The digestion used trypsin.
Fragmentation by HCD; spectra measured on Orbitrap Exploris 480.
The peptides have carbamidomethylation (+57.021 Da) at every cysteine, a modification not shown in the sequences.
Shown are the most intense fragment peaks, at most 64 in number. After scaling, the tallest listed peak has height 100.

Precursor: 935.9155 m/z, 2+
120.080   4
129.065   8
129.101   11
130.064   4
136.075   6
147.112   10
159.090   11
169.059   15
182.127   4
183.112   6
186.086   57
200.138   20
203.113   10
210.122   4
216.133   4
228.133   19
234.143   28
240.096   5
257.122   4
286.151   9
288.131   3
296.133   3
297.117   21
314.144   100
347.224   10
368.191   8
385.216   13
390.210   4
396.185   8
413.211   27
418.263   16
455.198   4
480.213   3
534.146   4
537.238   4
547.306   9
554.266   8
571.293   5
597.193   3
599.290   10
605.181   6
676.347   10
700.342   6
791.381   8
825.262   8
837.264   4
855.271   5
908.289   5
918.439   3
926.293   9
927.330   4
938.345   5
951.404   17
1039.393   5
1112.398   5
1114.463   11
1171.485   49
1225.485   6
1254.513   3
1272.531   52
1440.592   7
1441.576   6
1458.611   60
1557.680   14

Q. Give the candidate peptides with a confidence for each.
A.
  GQQVWTGYCDEEAISK | 99%

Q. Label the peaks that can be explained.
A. 129.10 y1-H2O, 136.08 Y immonium, 147.11 y1, 159.09 W immonium, 169.06 b2-NH3, 186.09 b2, 200.14 internal QV-CO, 216.13 y2-H2O, 228.13 internal QV, 234.14 y2, 257.12 internal QQ, 286.15 a3, 288.13 internal WT, 296.13 b3-H2O, 297.12 b3-NH3, 314.14 b3, 347.22 y3, 385.22 a4, 396.19 b4-NH3, 413.21 b4, 418.26 y4, 534.15 internal CDEE, 547.31 y5, 571.29 a5, 599.29 b5, 676.35 y6, 700.34 b6, 951.40 y8, 1114.46 y9, 1171.49 y10, 1254.51 y11-H2O, 1272.53 y11, 1440.59 y12-H2O, 1441.58 y12-NH3, 1458.61 y12, 1557.68 y13

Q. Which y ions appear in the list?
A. y1, y2, y3, y4, y5, y6, y8, y9, y10, y11, y12 and y13.

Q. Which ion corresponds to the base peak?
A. The ion observed at m/z 314.144 is b3. It represents the first 3 residues (GQQ), charge 1+.